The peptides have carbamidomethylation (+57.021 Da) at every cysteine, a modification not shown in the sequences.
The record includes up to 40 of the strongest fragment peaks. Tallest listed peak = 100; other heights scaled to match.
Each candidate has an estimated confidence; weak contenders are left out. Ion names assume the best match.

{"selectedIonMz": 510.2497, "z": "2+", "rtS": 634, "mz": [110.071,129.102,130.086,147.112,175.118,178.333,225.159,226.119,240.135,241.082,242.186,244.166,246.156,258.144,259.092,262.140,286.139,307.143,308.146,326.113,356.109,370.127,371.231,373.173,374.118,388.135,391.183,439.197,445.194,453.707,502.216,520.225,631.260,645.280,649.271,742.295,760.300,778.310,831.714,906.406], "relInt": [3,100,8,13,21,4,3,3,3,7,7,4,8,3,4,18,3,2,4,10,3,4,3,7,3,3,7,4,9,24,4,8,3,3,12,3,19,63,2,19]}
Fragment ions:
147.112 y1
262.140 y2
391.183 y3
520.225 y4
649.271 y5
778.310 y6
906.406 y7
453.707 y7 2+
242.186 b2
371.231 b3
129.102 y1-H2O
130.086 y1-NH3
373.173 y3-H2O
502.216 y4-H2O
631.260 y5-H2O
760.300 y6-H2O
445.194 y7-NH3 2+
225.159 b2-NH3
240.135 int(KE-H2O)
241.082 int(EE-H2O)
258.144 int(KE)
259.092 int(EE)
356.109 int(EED-H2O)
370.127 int(EEE-H2O)
374.118 int(EED)
388.135 int(EEE)
First choice: LKEEEEDK, probability 99%
Mods: none; Formula: C42H70N10O19; Calculated monoisotopic mass: 1018.4819 Da; Precursor error: +2.9 ppm; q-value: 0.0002; Neutral mass: 1018.485 Da; Order taken from the database: none

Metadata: This sample is of Homo sapiens origin. Experimental condition: strain: HEK293T; material: cells; genotype: overexpression of Flag-tagged Amuc_2172; treatment: bait: Flag-Amuc_2172; extract: anti-Flag immunoprecipitation. The peptides come from proteins digested with trypsin. Precursors were fragmented using HCD; instrument: Orbitrap Fusion Lumos.